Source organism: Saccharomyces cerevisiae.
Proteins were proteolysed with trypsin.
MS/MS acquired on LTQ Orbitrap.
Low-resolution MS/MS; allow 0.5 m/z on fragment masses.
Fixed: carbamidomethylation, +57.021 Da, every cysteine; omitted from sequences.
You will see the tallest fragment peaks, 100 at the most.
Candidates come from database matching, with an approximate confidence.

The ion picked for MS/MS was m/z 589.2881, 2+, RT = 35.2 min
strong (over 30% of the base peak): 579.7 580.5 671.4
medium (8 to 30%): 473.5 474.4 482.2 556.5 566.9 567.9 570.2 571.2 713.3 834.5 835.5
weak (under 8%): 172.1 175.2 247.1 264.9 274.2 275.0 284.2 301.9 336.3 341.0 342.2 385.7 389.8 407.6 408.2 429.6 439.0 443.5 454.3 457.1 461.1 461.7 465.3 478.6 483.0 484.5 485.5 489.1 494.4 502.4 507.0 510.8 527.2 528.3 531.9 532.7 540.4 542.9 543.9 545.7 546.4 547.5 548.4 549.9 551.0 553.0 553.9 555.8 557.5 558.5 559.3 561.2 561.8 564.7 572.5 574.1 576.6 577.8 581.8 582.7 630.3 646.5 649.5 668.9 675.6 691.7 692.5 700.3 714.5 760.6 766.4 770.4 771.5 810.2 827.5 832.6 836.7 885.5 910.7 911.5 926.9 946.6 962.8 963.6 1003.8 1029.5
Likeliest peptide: EYDVPYHVR
How sure: 0.98
Chemical formula: C54H76N14O16
Matched intensity: 29%
Protein match: DNA polymerase epsilon catalytic subunit A (POL2, P21951)
Protein positions: 244-252
Protein's organism: Saccharomyces cerevisiae
Annotation: {"175.2": "y1", "274.2": "y2", "671.4": "y5", "770.4": "y6", "885.5": "y7", "408.2": "b3", "580.5": "precursor-H2O²⁺", "771.5": "y6 isotope"}